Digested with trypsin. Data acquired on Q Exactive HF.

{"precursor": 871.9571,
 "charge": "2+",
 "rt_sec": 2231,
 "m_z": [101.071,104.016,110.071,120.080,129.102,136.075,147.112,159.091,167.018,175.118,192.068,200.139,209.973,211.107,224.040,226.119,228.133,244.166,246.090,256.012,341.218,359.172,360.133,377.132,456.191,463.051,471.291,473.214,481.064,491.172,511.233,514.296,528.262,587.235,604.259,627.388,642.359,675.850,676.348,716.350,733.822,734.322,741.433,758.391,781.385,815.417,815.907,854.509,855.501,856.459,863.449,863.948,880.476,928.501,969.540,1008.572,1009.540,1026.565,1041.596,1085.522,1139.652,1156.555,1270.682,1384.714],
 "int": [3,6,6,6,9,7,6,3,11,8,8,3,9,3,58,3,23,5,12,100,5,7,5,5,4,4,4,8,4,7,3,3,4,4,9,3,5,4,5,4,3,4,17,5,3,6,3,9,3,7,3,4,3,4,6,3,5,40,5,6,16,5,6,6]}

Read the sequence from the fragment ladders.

Precursor m/z = 871.9571, charge = 2+, neutral mass = 1741.900 Da.

y ions in order from the C-terminus, measured from water plus a proton (19.018):
y1 147.112: +128.094 = K
y ion 471.291: +324.179 = a gap, not read here
y ion 627.388: +156.097 = R
y ion 741.433: +114.045 = N
y ion 856.459: +115.026 = D
y ion 969.540: +113.081 = L/I
y ion 1026.565: +57.025 = G
y ion 1139.652: +113.087 = L/I
y ion 1270.682: +131.030 = M
y ion 1384.714: +114.032 = N
From the final y ion to the whole peptide (MH+): 358.19 = a gap, not read here

From a start of one proton (1.007), the b ions read from the N-terminal end:
b2 228.133: +227.126 = a gap (could be A + R, or L/I + N, or Q + V, in either order)
b3 359.172: +131.039 = M
b4 473.214: +114.042 = N
b5 604.259: +131.045 = M

Reading, N- to C-terminus: <gap 227.126>MNMLGLDNR<gap 324.179>K (unresolved stretches are given as masses). Each L may be isoleucine.

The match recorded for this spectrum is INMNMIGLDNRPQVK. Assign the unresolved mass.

- IN: calculated 227.127, observed 227.126
- PQV: calculated 324.180, observed 324.179
Whole peptide: calculated 1741.897 Da, measured 1741.900.

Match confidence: 99%
Peak labels: [(147.112, "y1 +K"), (471.291, "y4 +PQV"), (627.388, "y5 +R"), (741.433, "y6 +N"), (856.459, "y7 +D"), (969.540, "y8 +L"), (1026.565, "y9 +G"), (1139.652, "y10 +I"), (1270.682, "y11 +M"), (1384.714, "y12 +N"), (758.391, "y13^2+ +M"), (815.417, "y14^2+ +N"), (228.133, "b2 +IN"), (359.172, "b3 +M"), (473.214, "b4 +N"), (604.259, "b5 +M"), (129.102, "y1-H2O"), (1009.540, "y9-NH3"), (211.107, "b2-NH3"), (456.191, "b4-NH3"), (587.235, "b5-NH3"), (200.139, "a2"), (863.449, "parent-NH3^2+"), (360.133, "internal NMN"), (377.132, "internal MNM"), (491.172, "internal NMNM"), (101.071, "Imm-Q"), (863.948, "parent-NH3^2+ 13C")]